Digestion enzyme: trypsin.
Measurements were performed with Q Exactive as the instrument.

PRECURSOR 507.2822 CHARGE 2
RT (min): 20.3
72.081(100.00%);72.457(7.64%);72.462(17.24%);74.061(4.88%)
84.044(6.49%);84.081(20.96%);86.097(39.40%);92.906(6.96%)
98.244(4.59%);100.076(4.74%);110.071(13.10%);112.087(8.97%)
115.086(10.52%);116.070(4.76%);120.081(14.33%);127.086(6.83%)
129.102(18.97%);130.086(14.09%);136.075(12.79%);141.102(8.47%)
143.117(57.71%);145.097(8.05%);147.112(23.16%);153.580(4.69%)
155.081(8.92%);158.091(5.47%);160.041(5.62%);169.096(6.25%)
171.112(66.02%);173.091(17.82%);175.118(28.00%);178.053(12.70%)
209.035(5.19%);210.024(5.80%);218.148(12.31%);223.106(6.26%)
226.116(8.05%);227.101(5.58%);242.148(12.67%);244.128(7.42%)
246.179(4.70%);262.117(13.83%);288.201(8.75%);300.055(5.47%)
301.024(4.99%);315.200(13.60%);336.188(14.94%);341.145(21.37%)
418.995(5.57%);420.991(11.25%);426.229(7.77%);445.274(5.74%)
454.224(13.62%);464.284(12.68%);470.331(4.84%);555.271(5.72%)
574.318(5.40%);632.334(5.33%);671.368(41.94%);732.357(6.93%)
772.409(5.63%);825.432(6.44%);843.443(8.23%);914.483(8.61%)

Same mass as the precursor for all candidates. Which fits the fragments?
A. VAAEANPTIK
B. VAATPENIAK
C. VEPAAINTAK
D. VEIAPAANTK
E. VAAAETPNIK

The answer is B, VAATPENIAK.

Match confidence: 99%
Ion assignments:
- 72.081: V immonium
- 171.112: b(2)
- 143.117: a(2)
- 671.368: y(6)
- 86.097: L/I immonium
- 147.112: y(1)
- 341.145: internal PEN
- 84.081: K-NH3 immonium
- 129.102: y(1)-H2O
- 173.091: internal AT
- 336.188: y(6)++
- 130.086: y(1)-NH3
- 454.224: internal PENI
- 242.148: b(3)
- 218.148: y(2)
- 155.081: internal AT-H2O
- 914.483: y(9)
- 145.097: internal AT-CO
- 226.116: internal AAT-H2O
- 244.128: internal AAT
- 84.044: E-H2O immonium
- 445.274: y(4)
- 772.409: y(7)
- 227.101: internal PE
- 574.318: y(5)
- 74.061: T immonium